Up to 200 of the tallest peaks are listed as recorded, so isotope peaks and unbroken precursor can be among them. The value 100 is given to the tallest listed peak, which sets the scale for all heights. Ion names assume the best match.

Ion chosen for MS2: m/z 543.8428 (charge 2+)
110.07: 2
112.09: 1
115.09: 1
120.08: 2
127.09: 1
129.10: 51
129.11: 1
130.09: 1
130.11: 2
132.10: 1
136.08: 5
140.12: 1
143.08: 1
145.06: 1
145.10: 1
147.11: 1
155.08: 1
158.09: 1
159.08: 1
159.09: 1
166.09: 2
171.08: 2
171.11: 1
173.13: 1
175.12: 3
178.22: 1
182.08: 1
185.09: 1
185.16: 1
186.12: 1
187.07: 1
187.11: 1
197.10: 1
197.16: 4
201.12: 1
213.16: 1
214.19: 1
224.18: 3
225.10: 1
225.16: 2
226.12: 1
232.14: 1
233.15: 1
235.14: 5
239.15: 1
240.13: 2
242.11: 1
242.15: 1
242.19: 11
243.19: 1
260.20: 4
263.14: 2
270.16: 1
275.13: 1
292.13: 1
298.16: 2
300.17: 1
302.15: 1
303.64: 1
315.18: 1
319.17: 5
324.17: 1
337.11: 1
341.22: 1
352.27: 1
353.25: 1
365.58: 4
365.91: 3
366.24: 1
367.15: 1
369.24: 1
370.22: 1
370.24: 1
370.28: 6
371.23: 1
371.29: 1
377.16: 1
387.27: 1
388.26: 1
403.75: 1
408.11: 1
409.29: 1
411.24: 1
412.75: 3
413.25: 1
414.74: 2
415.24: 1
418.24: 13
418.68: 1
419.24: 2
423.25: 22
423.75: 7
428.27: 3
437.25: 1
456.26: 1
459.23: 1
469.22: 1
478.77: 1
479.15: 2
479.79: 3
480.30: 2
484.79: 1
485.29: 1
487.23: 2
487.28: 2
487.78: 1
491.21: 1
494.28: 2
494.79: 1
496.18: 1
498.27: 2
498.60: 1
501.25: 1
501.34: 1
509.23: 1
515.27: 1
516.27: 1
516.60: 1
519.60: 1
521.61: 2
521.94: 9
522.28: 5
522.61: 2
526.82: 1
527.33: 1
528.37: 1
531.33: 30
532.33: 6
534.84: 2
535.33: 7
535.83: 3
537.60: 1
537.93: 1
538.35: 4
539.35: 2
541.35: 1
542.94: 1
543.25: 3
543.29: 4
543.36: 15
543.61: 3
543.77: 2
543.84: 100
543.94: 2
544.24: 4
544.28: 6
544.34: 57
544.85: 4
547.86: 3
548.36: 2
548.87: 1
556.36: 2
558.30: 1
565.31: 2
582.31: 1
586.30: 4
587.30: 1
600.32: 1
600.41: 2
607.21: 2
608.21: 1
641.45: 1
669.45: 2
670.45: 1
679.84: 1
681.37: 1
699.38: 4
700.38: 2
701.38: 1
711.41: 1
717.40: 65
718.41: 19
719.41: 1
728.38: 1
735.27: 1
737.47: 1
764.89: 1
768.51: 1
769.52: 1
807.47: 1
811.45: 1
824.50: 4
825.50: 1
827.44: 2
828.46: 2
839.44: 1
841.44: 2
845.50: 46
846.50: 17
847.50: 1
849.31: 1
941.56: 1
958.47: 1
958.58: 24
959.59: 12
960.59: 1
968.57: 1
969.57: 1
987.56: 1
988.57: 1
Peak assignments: [(175.12, "y1 +R"), (232.14, "y2 +G"), (319.17, "y3 +S"), (418.24, "y4 +V"), (531.33, "y5 +I"), (717.40, "y6 +W"), (845.50, "y7 +K"), (423.25, "y7++"), (958.58, "y8 +L"), (479.79, "y8++"), (242.19, "b2 +KL"), (370.28, "b3 +K"), (556.36, "b4 +W"), (669.45, "b5 +I"), (768.51, "b6 +V"), (158.09, "y1-NH3"), (302.15, "y3-NH3"), (414.74, "y7-NH3++"), (941.56, "y8-NH3"), (224.18, "b2-H2O"), (225.16, "b2-NH3"), (352.27, "b3-H2O"), (353.25, "b3-NH3"), (538.35, "b4-H2O"), (214.19, "a2"), (528.37, "a4"), (641.45, "a5"), (534.84, "parent-H2O++"), (535.33, "parent-NH3++"), (543.84, "parent++"), (145.06, "internal SG"), (185.16, "internal IV-CO"), (187.11, "internal VS"), (213.16, "internal IV"), (300.17, "internal WI"), (315.18, "internal KW"), (428.27, "internal LKW"), (541.35, "internal LKWI"), (112.09, "immonium R-NH3"), (159.09, "immonium W"), (243.19, "b2 13C"), (371.29, "b3 13C"), (415.24, "y7-NH3++ 13C"), (419.24, "y4 13C"), (423.75, "y7++ 13C"), (480.30, "y8++ 13C"), (532.33, "y5 13C"), (535.83, "parent-NH3++ 13C"), (539.35, "b4-H2O 13C"), (670.45, "b5 13C"), (718.41, "y6 13C"), (719.41, "y6 13C2"), (769.52, "b6 13C"), (846.50, "y7 13C"), (847.50, "y7 13C2"), (959.59, "y8 13C"), (960.59, "y8 13C2")]
Putative IDs:
- KLKWIVSGR [very high, 99%]
Mods: none; Calculated monoisotopic mass: 1085.6709 Da; Precursor error: +0.1 ppm; Explained intensity: 57%; Backbone bonds with an ion: 8 of 8; Source protein: Cyclin-G1 (CCNG1, P51959); Position in protein: 264-272; Organism: Homo sapiens

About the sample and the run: Taxonomy: Homo sapiens. Experimental condition: extract: HLA-I bound peptides (immunoprecipitation). The experiment did not involve protease digestion of the sample. Acquisition: HCD on Orbitrap Fusion Lumos.